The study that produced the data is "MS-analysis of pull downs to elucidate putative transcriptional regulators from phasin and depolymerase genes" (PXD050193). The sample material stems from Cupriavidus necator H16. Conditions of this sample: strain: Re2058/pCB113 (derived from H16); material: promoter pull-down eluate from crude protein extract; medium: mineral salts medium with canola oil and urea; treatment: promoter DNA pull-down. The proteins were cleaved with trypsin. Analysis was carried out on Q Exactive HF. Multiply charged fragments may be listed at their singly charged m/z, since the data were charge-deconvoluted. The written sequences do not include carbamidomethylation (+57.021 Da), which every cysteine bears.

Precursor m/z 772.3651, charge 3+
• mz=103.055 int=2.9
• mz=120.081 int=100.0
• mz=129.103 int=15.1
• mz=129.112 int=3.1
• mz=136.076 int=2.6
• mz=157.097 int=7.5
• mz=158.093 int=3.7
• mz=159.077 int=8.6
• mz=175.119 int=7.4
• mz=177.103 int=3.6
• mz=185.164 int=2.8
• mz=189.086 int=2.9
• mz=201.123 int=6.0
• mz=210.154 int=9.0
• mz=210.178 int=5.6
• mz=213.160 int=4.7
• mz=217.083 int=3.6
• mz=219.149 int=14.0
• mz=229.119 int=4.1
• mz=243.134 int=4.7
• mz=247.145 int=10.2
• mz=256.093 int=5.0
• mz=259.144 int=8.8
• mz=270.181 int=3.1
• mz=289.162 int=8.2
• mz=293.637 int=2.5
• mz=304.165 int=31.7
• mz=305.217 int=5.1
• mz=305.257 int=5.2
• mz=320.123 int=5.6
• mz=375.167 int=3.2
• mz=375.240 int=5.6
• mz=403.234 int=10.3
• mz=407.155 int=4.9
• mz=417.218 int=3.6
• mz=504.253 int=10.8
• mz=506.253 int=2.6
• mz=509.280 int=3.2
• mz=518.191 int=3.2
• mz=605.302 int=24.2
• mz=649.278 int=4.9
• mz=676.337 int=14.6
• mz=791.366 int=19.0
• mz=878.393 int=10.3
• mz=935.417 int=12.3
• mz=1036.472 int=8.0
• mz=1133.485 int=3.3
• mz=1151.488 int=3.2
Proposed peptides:
1. GVFVLESGFDLDTGSN(+0.98)ATSQGGR (confidence 0.99)
Modifications: deamidation on N16; Calculated monoisotopic mass: 2314.0713 Da; Share of listed intensity explained: 83%; Cleavages seen: 14 of 22; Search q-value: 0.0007; Taxon: Cupriavidus necator; Neutral mass: 2314.073 Da
Marked peaks: imm. F at 120.081, a2 at 129.103, b2 at 157.097, y1-NH3 at 158.093, int. TG at 159.077, y1 at 175.119, int. VL-CO at 185.164, int. TS at 189.086, int. DL-CO at 201.123, int. VL at 213.160, int. ES at 217.083, int. VF-CO at 219.149, int. DL at 229.119, int. LE at 243.134, int. VF at 247.145, y3 at 289.162, b3 at 304.165, int. GFD at 320.123, a4 at 375.240, b4 at 403.234, int. SGFD at 407.155, y4 at 417.218, y5 at 504.253, y6 at 605.302, y7 at 676.337, y8 at 791.366, y9 at 878.393, y10 at 935.417, y11 at 1036.472, y12-H2O at 1133.485, y12 at 1151.488